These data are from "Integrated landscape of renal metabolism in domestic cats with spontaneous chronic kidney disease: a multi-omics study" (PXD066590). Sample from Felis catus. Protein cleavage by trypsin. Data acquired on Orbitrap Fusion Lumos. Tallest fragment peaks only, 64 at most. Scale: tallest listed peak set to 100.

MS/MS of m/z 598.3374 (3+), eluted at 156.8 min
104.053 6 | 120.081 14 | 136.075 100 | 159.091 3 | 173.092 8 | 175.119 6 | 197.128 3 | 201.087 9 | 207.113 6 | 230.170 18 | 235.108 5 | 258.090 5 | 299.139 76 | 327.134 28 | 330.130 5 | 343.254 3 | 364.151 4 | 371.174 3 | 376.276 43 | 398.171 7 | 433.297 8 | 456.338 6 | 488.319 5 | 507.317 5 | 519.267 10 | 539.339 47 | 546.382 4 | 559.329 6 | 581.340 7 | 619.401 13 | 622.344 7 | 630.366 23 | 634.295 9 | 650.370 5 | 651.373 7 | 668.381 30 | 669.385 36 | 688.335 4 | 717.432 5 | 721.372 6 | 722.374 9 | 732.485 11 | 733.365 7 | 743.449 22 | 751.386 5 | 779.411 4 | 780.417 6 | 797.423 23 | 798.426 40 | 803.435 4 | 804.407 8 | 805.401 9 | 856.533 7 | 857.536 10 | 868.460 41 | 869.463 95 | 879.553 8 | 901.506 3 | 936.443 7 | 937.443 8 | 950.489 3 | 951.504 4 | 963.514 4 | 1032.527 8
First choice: (+229.16)-ILYLFYEDMK(+229.16) [0.95] or (+229.16)-ILYIFYEDMK(+229.16) [0.05]
Molecular formula: C81[13C]8H135N13[15N]2O21S; Theoretical neutral mass: 1791.9887 Da; Bond coverage: 9 of 9; Stretches of unproven order: none
Annotated peaks, taking the likeliest candidate: 104.053 = immonium M, 120.081 = immonium F, 136.075 = immonium Y, 230.170 = tag ion, 343.254 = b1+, 376.276 = y1+, 456.338 = b2+, 507.317 = y2+, 619.401 = b3+, 622.344 = y3+, 732.485 = b4+, 751.386 = y4+, 879.553 = b5+